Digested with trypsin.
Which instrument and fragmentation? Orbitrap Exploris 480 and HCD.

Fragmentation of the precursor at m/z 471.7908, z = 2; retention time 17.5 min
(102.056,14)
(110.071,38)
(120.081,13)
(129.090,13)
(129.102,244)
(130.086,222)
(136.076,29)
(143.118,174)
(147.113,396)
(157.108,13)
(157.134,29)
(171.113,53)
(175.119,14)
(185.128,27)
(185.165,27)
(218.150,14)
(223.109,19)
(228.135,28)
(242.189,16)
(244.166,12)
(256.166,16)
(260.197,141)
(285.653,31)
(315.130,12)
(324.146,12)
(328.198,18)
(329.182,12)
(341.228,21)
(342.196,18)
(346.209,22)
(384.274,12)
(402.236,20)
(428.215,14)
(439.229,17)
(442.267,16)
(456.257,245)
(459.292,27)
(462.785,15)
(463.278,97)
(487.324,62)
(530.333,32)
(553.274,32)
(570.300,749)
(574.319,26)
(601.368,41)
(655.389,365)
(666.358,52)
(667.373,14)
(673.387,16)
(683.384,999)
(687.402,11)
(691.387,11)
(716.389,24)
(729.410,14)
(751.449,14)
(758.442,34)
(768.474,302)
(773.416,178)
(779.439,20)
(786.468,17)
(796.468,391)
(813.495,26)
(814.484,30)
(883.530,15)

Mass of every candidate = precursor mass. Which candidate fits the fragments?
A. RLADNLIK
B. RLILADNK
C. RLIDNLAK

A: RLADNLIK. b and y ions with a match: 13 for A, 4 for B and 5 for C.

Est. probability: 0.99
Peak labels: 129.10 is y1-H2O+ | 130.09 is y1-NH3+ | 147.11 is y1+ | 157.13 is int LA-CO | 185.13 is int LA | 228.14 is int NL | 242.19 is y2-H2O+ | 244.17 is y4++ | 260.20 is y2+ | 285.65 is b5++ | 341.23 is b3+ | 342.20 is b6++ | 439.23 is b4-NH3+ | 456.26 is b4+ | 462.79 is prec-H2O++ | 463.28 is prec-NH3++ | 487.32 is y4+ | 553.27 is b5-NH3+ | 570.30 is b5+ | 655.39 is a6+ | 666.36 is b6-NH3+ | 673.39 is y6+ | 683.38 is b6+ | 768.47 is a7+ | 779.44 is b7-NH3+ | 786.47 is y7+ | 796.47 is b7+